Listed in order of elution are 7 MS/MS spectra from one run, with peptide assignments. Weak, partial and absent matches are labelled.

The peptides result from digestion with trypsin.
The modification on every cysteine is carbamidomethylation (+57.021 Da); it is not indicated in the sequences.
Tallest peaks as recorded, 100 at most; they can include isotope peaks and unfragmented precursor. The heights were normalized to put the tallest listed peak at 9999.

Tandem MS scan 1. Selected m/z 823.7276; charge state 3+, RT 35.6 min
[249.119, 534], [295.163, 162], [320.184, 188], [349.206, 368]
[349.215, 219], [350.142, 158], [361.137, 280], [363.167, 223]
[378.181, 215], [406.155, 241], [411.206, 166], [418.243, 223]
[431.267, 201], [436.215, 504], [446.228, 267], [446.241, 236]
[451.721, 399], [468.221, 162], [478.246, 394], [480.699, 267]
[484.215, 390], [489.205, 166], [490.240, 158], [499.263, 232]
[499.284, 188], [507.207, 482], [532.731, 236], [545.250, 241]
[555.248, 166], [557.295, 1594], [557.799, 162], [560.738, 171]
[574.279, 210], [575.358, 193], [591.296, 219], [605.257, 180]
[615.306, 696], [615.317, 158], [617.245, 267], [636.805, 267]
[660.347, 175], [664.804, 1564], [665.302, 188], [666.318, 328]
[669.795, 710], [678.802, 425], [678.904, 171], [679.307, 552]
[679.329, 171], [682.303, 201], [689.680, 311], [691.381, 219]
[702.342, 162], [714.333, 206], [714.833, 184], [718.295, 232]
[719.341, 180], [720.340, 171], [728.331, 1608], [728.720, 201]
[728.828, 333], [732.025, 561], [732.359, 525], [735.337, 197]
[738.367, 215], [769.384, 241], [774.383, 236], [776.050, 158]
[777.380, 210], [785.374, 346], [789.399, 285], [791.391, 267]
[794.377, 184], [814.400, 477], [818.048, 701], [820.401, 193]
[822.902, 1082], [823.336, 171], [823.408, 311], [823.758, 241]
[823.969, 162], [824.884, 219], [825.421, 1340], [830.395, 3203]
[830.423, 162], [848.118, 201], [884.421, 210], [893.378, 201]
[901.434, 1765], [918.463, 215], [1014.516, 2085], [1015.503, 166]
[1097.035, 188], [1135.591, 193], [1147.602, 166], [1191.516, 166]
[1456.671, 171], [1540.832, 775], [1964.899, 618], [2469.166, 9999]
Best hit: FEETEEKTASGFVLAGASHETTK
Confidence: high
Modified residues: none; Matched intensity: 58%; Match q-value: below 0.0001; Residues the ladder does not order: F1-E2, E5-K7, A9-G11, G16-A17, T21-K23
Peak assignments: 249.119 a2 | 349.206 y3 | 363.167 internal ASGF | 378.181 y7-H2O^2+ | 406.155 b3 | 478.246 y4 | 489.205 b4-H2O | 507.207 b4 | 557.295 y11^2+ | 557.799 y11^2+ M+1 | 605.257 b11^2+ | 615.306 y5 | 669.795 b12-H2O^2+ | 678.802 b12^2+ | 679.307 b12^2+ M+1 | 702.342 y6 | 719.341 b13-H2O^2+ | 728.331 b13^2+ | 728.828 b13^2+ M+1 | 738.367 y15^2+ | 818.048 p-NH3^3+ | 820.401 b15^2+ | 830.395 y8 | 884.421 b17^2+ | 893.378 b7 | 901.434 y9 | 1014.516 y10 | 1097.035 y21^2+ | 1191.516 b11-H2O | 2469.166 p

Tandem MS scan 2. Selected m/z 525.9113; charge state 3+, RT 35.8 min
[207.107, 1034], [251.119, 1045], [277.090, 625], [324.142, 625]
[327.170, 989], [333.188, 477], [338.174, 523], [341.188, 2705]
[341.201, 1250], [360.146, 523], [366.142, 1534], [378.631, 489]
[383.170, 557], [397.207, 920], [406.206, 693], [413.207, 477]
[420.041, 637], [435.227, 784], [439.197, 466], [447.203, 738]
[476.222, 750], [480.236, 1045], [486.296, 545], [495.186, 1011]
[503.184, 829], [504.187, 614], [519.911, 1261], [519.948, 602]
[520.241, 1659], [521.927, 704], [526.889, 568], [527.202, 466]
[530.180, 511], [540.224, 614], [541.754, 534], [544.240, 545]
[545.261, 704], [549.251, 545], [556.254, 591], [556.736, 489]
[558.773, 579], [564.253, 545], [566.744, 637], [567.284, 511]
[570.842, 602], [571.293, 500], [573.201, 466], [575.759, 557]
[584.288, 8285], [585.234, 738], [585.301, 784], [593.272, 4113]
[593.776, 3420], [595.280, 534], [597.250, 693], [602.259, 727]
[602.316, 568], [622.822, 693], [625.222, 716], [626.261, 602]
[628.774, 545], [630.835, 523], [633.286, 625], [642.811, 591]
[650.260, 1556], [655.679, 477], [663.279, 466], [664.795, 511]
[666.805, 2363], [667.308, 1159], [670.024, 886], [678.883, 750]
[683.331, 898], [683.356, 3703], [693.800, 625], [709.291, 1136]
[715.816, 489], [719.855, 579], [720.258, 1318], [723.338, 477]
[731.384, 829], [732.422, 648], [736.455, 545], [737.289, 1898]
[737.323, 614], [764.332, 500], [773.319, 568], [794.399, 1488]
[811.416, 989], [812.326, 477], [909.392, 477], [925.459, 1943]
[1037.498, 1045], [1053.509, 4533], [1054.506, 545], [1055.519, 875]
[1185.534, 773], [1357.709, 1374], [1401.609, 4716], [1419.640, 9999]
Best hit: GVSFMENQVGWHGK
Confidence: high
Modified residues: none; Matched intensity: 45%; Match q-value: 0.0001; Residues the ladder does not order: G1-V2, M5-E6, G10-W11, H12-K14
Peak assignments: 341.188 y3 | 406.206 y7^2+ | 495.186 internal SFME | 503.184 internal MENQ | 519.911 p-H2O^3+ | 520.241 p-NH3^3+ | 584.288 y5 | 593.272 y10^2+ | 593.776 y10^2+ M+1 | 666.805 y11^2+ | 667.308 y11^2+ M+1 | 683.356 y6 | 794.399 y7-NH3 | 811.416 y7 | 925.459 y8 | 1185.534 y10 | 1401.609 y12-H2O | 1419.640 y12

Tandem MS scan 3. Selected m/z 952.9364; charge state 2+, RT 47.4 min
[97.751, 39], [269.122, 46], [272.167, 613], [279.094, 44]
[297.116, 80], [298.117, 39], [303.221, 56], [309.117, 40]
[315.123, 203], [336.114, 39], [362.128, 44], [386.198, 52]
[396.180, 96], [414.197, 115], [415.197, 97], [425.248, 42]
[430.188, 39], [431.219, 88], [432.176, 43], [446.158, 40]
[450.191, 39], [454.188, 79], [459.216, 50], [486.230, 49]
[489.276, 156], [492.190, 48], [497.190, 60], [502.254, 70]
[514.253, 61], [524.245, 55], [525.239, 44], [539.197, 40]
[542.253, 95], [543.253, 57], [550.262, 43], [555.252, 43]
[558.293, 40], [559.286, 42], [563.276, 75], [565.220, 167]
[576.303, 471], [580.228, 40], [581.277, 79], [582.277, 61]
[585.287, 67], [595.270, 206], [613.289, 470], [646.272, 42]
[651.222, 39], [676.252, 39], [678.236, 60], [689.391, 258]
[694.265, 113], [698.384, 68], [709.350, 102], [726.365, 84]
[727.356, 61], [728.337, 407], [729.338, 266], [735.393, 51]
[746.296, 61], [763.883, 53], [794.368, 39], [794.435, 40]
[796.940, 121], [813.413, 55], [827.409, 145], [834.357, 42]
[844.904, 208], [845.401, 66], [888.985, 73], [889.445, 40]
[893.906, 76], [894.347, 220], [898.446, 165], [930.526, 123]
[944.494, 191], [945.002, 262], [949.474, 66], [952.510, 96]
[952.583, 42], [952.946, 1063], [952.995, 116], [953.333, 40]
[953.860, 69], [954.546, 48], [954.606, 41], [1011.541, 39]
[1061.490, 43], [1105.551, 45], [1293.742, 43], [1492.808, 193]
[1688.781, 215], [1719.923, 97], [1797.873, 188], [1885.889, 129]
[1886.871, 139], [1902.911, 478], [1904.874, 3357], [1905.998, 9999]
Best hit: TDYGQEEAIAVFGHDPR
Confidence: fairly high
Modified residues: none; Matched intensity: 26%; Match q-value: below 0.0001; Residues the ladder does not order: T1-D2, Y3-Q5, E7-A8, H14-D15, P16-R17
Peak assignments: 272.167 y2 | 362.128 b3-H2O | 524.245 y4 | 565.220 b5 | 581.277 y5 | 582.277 y5 M+1 | 676.252 b6-H2O | 694.265 b6 | 728.337 y6 | 729.338 y6 M+1 | 827.409 y7 | 844.904 y15^2+ | 845.401 y15^2+ M+1 | 893.906 y16-NH3^2+ | 894.347 b8 | 898.446 y8 | 1011.541 y9 | 1688.781 y15 | 1904.874 p

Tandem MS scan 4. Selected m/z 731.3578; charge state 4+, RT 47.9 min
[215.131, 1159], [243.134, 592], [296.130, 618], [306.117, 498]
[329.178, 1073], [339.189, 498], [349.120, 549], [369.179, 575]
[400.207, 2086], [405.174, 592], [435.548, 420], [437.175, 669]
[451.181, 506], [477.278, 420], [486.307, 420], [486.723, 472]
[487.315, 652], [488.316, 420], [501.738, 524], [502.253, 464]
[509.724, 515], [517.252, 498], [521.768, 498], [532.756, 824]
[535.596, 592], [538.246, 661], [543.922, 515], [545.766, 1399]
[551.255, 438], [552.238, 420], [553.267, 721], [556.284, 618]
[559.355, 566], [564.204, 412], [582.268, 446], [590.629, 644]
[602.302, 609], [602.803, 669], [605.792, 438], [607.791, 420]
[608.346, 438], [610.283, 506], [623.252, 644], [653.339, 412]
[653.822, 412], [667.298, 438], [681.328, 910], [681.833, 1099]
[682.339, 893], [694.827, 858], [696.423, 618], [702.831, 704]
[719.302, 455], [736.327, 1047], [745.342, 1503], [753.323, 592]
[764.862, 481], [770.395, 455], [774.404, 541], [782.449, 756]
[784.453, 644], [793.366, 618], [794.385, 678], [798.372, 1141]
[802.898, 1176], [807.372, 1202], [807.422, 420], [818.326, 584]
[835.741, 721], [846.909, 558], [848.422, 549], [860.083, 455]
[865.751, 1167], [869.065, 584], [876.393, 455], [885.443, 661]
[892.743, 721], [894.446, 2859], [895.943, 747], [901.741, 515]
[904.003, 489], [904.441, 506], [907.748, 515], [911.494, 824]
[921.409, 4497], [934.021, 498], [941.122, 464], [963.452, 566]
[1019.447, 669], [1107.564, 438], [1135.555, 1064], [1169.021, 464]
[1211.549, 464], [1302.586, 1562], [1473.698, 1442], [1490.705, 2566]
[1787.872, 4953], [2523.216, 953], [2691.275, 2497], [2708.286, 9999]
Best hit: TLNALADHGNGAPSIEGTYEESHAIINK
Confidence: fairly high
Modified residues: none; Matched intensity: 43%; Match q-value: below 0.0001; Residues the ladder does not order: L5-G11, P13-I15, Y19-E20, S22-A24, I25-K28
Peak assignments: 329.178 b3 | 435.548 y11^3+ | 451.181 internal EGTY | 487.315 y4 | 488.316 y4 M+1 | 532.756 b11^2+ | 602.302 y10^2+ | 602.803 y10^2+ M+1 | 607.791 b13-H2O^2+ | 681.328 y12^2+ | 681.833 y12^2+ M+1 | 682.339 y12^2+ M+2 | 782.449 y7 | 885.443 y16-H2O^2+ | 894.446 y16^2+ | 911.494 y8 | 941.122 y27^3+ | 1135.555 b12 | 1302.586 b14-NH3 | 1473.698 y13-NH3 | 1490.705 y13 | 1787.872 y16 | 2523.216 y24 | 2691.275 y26-NH3 | 2708.286 y26

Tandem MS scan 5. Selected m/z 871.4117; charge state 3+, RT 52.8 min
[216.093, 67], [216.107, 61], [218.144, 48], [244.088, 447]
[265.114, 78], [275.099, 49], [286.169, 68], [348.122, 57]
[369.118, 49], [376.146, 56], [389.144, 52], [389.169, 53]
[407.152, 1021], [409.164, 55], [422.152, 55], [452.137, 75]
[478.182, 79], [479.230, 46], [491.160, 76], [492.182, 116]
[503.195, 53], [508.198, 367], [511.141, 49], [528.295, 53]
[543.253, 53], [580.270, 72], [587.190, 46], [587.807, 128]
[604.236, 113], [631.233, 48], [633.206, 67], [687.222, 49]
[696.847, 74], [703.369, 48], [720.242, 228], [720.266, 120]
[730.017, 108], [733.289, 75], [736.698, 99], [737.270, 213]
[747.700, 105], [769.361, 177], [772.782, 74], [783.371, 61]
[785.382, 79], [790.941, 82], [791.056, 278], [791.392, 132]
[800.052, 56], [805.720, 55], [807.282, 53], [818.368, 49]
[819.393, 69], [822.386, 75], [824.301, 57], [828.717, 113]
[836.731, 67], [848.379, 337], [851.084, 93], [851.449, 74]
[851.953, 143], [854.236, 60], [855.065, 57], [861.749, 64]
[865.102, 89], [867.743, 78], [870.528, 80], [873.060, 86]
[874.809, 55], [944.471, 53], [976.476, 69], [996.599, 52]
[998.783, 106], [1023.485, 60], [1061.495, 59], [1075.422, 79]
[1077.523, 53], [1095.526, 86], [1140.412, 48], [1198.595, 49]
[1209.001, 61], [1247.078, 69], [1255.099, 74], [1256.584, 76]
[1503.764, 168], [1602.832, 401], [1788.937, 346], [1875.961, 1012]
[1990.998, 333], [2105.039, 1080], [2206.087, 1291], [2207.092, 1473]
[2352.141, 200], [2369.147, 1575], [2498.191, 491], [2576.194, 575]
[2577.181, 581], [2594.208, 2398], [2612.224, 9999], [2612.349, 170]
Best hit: NEYTNDSSVVLTDVVKPGDTMEAK
Confidence: fairly high
Modified residues: none; Matched intensity: 71%; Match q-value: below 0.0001; Residues the ladder does not order: L11-D13, P17-K24
Peak assignments: 216.093 a2 | 244.088 b2 | 348.122 internal DTM | 389.144 b3-H2O | 407.152 b3 | 508.198 b4 | 587.807 y11^2+ | 604.236 b5-H2O | 631.233 internal PGDTME | 720.242 b6-NH3 | 737.270 b6 | 807.282 b7-NH3 | 824.301 b7 | 848.379 y8 | 851.449 y16^2+ | 851.953 y16^2+ M+1 | 976.476 y9 | 1503.764 y14 | 1602.832 y15 | 1788.937 y17 | 1875.961 y18 | 1990.998 y19 | 2105.039 y20 | 2206.087 y21 | 2207.092 y21 M+1 | 2352.141 y22-NH3 | 2369.147 y22 | 2498.191 y23 | 2612.224 p

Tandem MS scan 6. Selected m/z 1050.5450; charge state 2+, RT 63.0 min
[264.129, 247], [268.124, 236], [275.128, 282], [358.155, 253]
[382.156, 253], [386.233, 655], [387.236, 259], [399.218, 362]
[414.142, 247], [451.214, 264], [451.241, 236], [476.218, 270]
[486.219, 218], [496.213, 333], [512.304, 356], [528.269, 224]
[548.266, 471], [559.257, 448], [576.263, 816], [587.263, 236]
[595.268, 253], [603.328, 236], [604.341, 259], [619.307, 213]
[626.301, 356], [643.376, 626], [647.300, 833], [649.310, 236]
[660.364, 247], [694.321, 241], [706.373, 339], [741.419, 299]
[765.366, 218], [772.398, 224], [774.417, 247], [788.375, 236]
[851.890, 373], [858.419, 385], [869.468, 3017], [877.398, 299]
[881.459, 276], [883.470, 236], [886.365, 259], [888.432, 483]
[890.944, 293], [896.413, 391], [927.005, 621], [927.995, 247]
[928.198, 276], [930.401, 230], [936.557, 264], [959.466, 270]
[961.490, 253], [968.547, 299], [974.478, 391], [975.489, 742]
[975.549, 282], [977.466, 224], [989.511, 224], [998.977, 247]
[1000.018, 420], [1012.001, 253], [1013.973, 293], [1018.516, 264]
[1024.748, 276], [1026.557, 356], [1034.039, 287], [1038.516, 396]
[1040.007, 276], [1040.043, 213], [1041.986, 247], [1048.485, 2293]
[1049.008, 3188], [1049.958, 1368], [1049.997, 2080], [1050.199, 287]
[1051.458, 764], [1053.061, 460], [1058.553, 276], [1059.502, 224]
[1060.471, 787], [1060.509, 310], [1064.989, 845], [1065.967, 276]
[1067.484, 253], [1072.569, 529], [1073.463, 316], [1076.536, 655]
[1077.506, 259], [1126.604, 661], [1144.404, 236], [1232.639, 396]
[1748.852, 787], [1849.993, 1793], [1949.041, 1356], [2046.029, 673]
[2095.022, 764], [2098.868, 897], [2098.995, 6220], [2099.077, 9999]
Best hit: SYPVEADLVTGVPESGLPAAK
Confidence: low
Other possibilities: SYPVEADLVTGVPESGIPAAK (low)
These differ only by I and L, which have the same mass.
Peak assignments (best match): 386.233 y4 | 387.236 y4 M+1 | 548.266 a5 | 576.263 b5 | 619.307 a6 | 643.376 y7 | 647.300 b6 | 869.468 y9 | 974.478 b9 | 1126.604 y12 | 1849.993 y19

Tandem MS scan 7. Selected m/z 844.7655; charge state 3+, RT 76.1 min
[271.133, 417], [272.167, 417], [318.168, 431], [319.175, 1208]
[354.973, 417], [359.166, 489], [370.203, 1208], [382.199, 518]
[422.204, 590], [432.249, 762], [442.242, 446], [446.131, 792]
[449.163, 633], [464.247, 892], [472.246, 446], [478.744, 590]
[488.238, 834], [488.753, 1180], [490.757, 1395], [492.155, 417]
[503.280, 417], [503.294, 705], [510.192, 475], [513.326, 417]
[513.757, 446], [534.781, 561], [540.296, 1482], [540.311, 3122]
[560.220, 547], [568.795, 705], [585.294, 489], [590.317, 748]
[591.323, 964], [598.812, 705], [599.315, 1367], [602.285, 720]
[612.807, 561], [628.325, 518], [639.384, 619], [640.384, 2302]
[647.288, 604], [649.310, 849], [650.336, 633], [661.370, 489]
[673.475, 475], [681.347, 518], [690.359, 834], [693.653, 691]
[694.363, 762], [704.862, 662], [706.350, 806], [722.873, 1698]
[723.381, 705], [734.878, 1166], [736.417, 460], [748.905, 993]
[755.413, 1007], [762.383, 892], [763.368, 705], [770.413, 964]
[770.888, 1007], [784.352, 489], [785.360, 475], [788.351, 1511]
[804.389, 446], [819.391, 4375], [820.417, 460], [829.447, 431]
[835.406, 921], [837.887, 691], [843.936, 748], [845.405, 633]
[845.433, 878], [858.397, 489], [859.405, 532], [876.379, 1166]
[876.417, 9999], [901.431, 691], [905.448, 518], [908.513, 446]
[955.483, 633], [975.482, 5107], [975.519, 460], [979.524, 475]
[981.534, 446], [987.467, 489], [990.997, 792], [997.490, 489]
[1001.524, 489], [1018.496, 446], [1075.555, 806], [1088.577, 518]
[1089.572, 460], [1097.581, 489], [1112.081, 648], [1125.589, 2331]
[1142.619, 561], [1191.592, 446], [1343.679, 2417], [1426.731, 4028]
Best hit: AVAQGLVDATAAGAFTIVGGGDSASAVR
Confidence: fairly high
Modified residues: none; Matched intensity: 41%; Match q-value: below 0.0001; Residues the ladder does not order: A1-Q4, G5-L6, D8-G13, A14-F15, G21-D22, S25-R28
Peak assignments: 370.203 b4 | 432.249 y4 | 488.238 y11^2+ | 503.294 y5 | 540.311 b6 | 590.317 y6 | 639.384 b7 | 762.383 y8 | 819.391 y9 | 858.397 y10-H2O | 859.405 y10-NH3 | 876.417 y10 | 975.482 y11 | 979.524 b11-H2O | 1088.577 y12 | 1089.572 y12 M+1 | 1125.589 b13 | 1343.679 b15 | 1426.731 b16-H2O